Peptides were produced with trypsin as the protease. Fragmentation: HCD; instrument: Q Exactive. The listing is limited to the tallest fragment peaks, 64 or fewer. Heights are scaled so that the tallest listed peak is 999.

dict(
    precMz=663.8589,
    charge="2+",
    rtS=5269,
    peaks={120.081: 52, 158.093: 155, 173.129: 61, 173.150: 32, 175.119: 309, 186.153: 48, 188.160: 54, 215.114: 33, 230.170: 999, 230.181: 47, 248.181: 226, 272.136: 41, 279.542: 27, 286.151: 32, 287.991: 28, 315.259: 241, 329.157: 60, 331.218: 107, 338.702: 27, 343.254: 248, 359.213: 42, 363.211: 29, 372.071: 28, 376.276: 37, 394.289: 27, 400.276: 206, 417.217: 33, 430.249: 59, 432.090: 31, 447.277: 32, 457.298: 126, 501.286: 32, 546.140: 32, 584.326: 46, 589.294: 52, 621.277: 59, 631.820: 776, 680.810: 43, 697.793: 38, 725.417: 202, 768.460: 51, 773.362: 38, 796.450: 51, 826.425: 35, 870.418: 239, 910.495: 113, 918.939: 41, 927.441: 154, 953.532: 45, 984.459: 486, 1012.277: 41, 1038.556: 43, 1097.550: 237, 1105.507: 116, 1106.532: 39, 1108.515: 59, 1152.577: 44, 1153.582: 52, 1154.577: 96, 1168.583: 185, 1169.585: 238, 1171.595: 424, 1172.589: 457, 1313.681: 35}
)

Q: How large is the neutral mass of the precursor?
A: Neutral mass = 2 × (m/z − 1.00728) = 1325.703 Da.

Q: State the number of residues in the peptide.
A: It has 15 residues.

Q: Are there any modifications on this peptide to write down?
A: Yes, list a TMT 6/10/11-plex tag on the N-terminus.

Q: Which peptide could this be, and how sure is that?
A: (tmt)-LGGPGGGAGGAGGGR (confidence 99%)

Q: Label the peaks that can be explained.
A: 158.093 = y1-NH3, 175.119 = y1, 215.114 = y2-NH3, 230.170 = tag ion, 272.136 = y3-NH3, 315.259 = a1, 329.157 = y4-NH3, 343.254 = b1, 400.276 = b2, 417.217 = y5, 457.298 = b3, 725.417 = b7, 768.460 = a8, 773.362 = y11, 796.450 = b8, 870.418 = y12, 910.495 = b10, 927.441 = y13, 984.459 = y14, 1038.556 = b12